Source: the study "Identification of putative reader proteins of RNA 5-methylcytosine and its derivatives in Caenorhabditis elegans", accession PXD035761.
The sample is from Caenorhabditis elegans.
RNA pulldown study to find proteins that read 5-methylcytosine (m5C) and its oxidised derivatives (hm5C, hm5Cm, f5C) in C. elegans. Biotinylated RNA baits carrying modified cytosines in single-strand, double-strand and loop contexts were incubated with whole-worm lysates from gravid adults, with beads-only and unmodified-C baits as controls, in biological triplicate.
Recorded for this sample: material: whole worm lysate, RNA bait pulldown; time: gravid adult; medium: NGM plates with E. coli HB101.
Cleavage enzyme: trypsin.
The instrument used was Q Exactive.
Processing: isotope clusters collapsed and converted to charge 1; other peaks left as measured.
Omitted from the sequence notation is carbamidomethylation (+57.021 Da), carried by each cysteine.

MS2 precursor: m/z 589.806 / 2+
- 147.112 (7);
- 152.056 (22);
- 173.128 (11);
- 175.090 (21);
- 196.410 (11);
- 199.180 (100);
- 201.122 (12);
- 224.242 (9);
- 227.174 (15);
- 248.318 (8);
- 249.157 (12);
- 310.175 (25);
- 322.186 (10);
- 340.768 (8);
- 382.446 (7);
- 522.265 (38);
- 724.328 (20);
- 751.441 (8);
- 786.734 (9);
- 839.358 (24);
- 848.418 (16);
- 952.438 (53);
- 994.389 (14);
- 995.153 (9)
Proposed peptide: LLLDSN[Deamidated]AEFR
Match confidence: 98%
Chemical formula: C52H83N13O18
Monoisotopic mass: 1177.5979 Da
Intensity explained: 55%
Backbone bonds with an ion: 5 of 9
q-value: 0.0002
Protein match: Succinate--CoA ligase [ADP-forming] subunit beta, mitochondrial (suca-1, P53588)
Observed mass: 1177.597 Da
Fragment matches:
- 147.112 (7) n/a;
- 152.056 (22) n/a;
- 173.128 (11) n/a;
- 175.090 (21) n/a;
- 196.410 (11) n/a;
- 199.180 (100) a2;
- 201.122 (12) n/a;
- 224.242 (9) n/a;
- 227.174 (15) b2;
- 248.318 (8) n/a;
- 249.157 (12) n/a;
- 310.175 (25) n/a;
- 322.186 (10) y2;
- 340.768 (8) n/a;
- 382.446 (7) n/a;
- 522.265 (38) y4;
- 724.328 (20) y6;
- 751.441 (8) n/a;
- 786.734 (9) n/a;
- 839.358 (24) y7;
- 848.418 (16) n/a;
- 952.438 (53) y8;
- 994.389 (14) n/a;
- 995.153 (9) n/a